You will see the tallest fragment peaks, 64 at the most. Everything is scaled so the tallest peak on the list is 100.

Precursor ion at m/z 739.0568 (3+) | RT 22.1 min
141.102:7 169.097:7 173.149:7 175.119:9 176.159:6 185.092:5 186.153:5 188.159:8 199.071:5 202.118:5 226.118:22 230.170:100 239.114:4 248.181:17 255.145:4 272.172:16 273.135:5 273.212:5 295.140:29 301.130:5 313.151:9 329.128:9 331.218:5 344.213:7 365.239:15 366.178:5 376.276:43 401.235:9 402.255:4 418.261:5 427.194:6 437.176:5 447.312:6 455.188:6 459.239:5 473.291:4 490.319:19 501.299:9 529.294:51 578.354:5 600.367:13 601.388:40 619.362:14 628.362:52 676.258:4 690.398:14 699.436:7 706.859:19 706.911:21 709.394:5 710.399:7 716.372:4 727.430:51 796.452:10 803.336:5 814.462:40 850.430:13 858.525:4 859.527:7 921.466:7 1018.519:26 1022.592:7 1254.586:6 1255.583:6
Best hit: [TMT6plex]-NGQVVSPQSAPAC[Carbamidomethyl]AENK[TMT6plex]
Reliability: 99%
PTMs: a TMT 6/10/11-plex tag on the N-terminus, carbamidomethylation on C13 and a TMT 6/10/11-plex tag on K17; Mass error: +0.8 ppm; Matched intensity: 66%; Bonds covered: 13 of 16; Observed mass: 2214.149 Da
Peak labels:
141.102	internal AP-CO
169.097	internal AP
185.092	internal SP
226.118	internal PQ
230.170	tag ion
295.140	internal SPQ-H2O
313.151	internal SPQ
329.128	internal PAC[Carbamidomethyl]
344.213	b(1)
376.276	y(1)
401.235	b(2)
473.291	y(2)-NH3
490.319	y(2)
501.299	a(3)
529.294	b(3)
600.367	a(4)
619.362	y(3)
628.362	b(4)
690.398	y(4)
699.436	a(5)
710.399	b(5)-NH3
727.430	b(5)
796.452	b(6)-H2O
814.462	b(6)
850.430	y(5)
921.466	y(6)
1018.519	y(7)

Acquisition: Material from Rattus norvegicus was analysed. Conditions of this sample: material: whole brain. The proteins had been digested by trypsin. The fragmentation method was HCD, and the measurements were made on Orbitrap Fusion.